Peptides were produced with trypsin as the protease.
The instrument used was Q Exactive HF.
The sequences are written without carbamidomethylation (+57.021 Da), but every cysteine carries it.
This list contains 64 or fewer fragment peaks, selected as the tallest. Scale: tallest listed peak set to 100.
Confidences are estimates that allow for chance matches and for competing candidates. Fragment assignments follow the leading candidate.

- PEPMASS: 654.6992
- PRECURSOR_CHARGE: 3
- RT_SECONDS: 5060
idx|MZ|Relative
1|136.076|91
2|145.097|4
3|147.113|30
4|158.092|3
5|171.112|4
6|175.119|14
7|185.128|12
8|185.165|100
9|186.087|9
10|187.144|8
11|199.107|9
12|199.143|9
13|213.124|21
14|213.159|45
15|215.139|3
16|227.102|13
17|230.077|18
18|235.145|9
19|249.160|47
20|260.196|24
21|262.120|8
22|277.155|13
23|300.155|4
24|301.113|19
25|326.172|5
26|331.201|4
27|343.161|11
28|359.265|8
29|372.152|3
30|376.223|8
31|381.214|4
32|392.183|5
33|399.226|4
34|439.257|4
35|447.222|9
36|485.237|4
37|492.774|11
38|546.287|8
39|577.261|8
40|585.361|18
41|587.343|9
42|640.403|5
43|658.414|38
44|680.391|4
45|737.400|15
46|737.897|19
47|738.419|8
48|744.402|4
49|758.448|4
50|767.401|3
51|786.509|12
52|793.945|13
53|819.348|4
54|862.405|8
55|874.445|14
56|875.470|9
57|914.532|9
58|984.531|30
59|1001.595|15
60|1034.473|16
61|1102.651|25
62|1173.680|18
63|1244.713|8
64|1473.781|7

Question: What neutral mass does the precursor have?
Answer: Result 1961.076 Da; calc: (m/z − 1.00728) × 3.

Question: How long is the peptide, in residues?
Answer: Length: 18 residues.

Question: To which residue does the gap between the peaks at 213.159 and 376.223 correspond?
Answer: Observed difference: 163.064. Matching residue: tyrosine (Y). Residue mass: 163.063.

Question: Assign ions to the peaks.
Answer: a2 at 185.165, Imm-Y at 136.076, int(YL-CO) at 249.160, b2 at 213.159, y6 at 658.414, y1 at 147.113, y10 at 1102.651, y2 at 260.196, y14++ M+1 at 737.897, int(DNA) at 301.113, y11 at 1173.680, int(DN) at 230.077, y9 at 1001.595, y14++ at 737.400, int(YL) at 277.155, y15++ at 793.945, y7 at 786.509, int(LDN) at 343.161, int(NA) at 186.087, int(PT) at 199.107, y11++ at 587.343, y16++ at 875.470, y12 at 1244.713, y3 at 359.265, b3 at 376.223, y14 at 1473.781, int(YLD) at 392.183, y6-H2O at 640.403, int(PTTV) at 399.226, int(PT-CO) at 171.112, int(PTT) at 300.155, int(NA-CO) at 158.092, int(DNAA) at 372.152

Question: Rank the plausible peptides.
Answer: LVYLDNAATSQKPTTVLK
Estimated probability: 0.99

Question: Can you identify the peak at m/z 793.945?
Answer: The peak at m/z 793.945 is y15++: the last 15 residues (LDNAATSQKPTTVLK), charge 2+.

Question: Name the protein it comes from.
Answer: cysteine desulfurase (LOC100500160, A0A368UHM9), residues 78 to 95; the same sequence is also encoded elsewhere (other genes: 1).